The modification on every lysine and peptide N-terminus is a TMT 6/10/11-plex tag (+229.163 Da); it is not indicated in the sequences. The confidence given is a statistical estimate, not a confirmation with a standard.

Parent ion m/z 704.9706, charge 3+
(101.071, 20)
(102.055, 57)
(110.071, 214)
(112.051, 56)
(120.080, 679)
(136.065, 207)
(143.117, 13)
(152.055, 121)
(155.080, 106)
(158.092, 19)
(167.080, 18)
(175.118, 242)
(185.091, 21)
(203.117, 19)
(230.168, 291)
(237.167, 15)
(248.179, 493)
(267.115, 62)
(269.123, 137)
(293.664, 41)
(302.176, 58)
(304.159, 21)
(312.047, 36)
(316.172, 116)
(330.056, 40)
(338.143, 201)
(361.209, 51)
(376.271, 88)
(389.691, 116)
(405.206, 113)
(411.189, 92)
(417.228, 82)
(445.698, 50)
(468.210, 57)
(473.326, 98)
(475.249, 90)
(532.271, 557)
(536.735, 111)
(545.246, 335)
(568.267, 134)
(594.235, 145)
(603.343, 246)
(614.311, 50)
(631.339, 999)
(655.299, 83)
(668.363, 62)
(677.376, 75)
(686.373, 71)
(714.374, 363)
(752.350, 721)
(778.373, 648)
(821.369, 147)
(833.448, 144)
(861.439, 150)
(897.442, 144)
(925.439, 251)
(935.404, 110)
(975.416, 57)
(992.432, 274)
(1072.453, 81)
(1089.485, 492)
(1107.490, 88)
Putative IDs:
* MNGVM(ox)FPGNS(ph)PSYTER isolated at M+1 [very high, 99%]
Chemical formula: C84[13C]4H136N22[15N]O31PS2; Theoretical neutral mass: 2110.9056 Da; Intensity explained: 72%; Cleavages seen: 12 of 15; Protein match: Serine/threonine-protein phosphatase 4 regulatory subunit 2 (PPP4R2, Q9NY27); Observed mass: 2111.890 Da (M+1 peak); Order taken from the database: P7-S10
Fragment annotation: y1+ (175.118); y2+ (304.159); y3+ (405.206); y4+ (568.267); y5+ (655.299); y6+ (752.350); y10++ (594.235); b1+ (361.209); b2+ (475.249); b3+ (532.271); b4+ (631.339); b5+ (778.373); b6+ (925.439); y1-NH3+ (158.092); y7-H3PO4+ (821.369); y7-H3PO4++ (411.189); y8-H3PO4++ (468.210); y9-H3PO4+ (992.432); y10-H3PO4+ (1089.485); y10-H3PO4++ (545.246); b4-NH3+ (614.311); b5-CH4SO+ (714.374); b6-CH4SO+ (861.439); a4+ (603.343); a6+ (897.442); internal-PG (155.080); internal-PS-H2O (167.080); internal-PS (185.091); internal-PGN (269.123); imm. E (102.055); imm. F (120.080); intact tag (230.168)

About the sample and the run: This one is from Homo sapiens. Conditions of this sample: strain: NCI-H1155; material: cells; health: lung cancer cell line; dose: 1 µM; time: 3 h; extract: IMAC phosphopeptide enrichment; tmt channels: DMSO vehicle, foretinib, cabozantinib (duplicates each). Digestion was done with trypsin. The spectra were recorded on Q Exactive.